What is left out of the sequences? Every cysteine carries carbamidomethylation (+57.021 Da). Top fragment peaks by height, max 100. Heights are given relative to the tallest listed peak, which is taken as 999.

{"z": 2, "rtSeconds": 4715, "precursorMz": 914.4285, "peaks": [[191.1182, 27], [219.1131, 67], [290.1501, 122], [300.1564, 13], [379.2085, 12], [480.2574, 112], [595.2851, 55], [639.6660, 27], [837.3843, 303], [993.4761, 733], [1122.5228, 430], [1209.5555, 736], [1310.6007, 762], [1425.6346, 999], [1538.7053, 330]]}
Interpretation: AFALDTSEGVNQDTFGR, probability 99%
PTMs: none; Calculated mass: 1826.8435 Da; Backbone bonds with an ion: 11 of 16; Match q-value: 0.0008; Source protein: Collagen alpha-3(VI) chain (COL6A3, P12111); Location: 2404-2420; Organism: Homo sapiens; Neutral mass: 1826.842 Da; Termini: one end was not made by the enzyme
Peak labels: 191.12 [a2], 219.11 [b2], 290.15 [b3], 300.16 [int. ALD], 379.21 [y3], 480.26 [y4], 595.29 [y5], 837.38 [y7], 993.48 [y9], 1122.52 [y10], 1209.56 [y11], 1310.60 [y12], 1425.63 [y13], 1538.71 [y14]

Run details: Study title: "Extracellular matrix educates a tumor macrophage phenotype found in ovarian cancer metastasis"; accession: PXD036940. Sample organism: Homo sapiens. The sample: clinical group: ovarian cancer metastasis; extract: ECM enrichment, urea solubilization, trypsin digest. Proteins were cut into peptides with trypsin. Data were collected on Q Exactive.